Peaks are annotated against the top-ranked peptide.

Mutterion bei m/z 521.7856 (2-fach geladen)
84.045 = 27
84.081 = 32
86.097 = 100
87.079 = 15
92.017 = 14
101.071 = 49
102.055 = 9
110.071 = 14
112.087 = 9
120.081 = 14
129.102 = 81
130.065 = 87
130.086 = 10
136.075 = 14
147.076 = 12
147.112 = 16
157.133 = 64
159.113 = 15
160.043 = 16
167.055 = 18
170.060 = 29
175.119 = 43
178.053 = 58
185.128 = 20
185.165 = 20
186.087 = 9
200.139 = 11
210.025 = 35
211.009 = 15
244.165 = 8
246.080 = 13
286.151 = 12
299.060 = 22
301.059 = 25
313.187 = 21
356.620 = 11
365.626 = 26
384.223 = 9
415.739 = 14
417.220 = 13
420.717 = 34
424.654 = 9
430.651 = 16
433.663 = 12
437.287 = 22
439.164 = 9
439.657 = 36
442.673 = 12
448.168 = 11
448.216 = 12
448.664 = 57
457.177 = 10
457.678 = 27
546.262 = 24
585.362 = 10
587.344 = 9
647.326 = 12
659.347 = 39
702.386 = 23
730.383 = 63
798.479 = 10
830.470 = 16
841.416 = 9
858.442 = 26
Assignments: 175.119 = y1+; 546.262 = y4+; 659.347 = y5+; 730.383 = y6+; 313.187 = b3+; 384.223 = b4+; 286.151 = y2-NH3+; 84.045 = immonium E-H2O; 84.081 = immonium K-NH3; 86.097 = immonium L/I; 101.071 = immonium Q; 102.055 = immonium E; 112.087 = immonium R-NH3
Top candidate: KPSAINEQR, probability 98%
Modifications: none
Elemental formula: C43H75N15O15
Matched intensity: 28%
Bonds covered: 4 of 8

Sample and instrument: The specimen is from Drosophila melanogaster. Experimental condition: material: whole larvae lysate; extract: anti-Myc immunoprecipitation. Protein cleavage by trypsin. MS/MS acquired on Q Exactive.